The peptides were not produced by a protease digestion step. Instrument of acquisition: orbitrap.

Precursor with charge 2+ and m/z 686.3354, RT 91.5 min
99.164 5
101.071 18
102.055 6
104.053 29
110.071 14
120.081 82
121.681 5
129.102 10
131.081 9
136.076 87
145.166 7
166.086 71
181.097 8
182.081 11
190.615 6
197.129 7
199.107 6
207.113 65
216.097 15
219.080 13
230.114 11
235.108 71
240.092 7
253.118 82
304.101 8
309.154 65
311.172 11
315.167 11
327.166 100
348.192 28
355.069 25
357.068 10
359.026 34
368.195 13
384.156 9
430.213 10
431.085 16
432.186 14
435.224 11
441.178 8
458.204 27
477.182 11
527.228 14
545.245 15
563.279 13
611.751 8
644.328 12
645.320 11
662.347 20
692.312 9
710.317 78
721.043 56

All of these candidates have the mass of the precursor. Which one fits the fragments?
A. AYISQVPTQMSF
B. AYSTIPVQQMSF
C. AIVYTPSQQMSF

(A)
Matched ions (b and y): 9 for A, 4 for B and 3 for C.

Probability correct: 0.99
Labelled peaks:
ion	m/z
y1	166.086
y2	253.118
y3	384.156
y6	710.317
b2	235.108
b3	348.192
b4	435.224
b5	563.279
b6	662.347
y6-H2O	692.312
b6-H2O	644.328
b6-NH3	645.320
a2	207.113
internal-PT-H2O	181.097
internal-VP	197.129
internal-PT	199.107
internal-SQ	216.097
internal-MS	219.080
internal-TQ	230.114
internal-PTQ-H2O	309.154
internal-SQV	315.167
internal-PTQ	327.166
internal-PTQM	458.204
imm(Q)	101.071
imm(M)	104.053
imm(F)	120.081
imm(Y)	136.076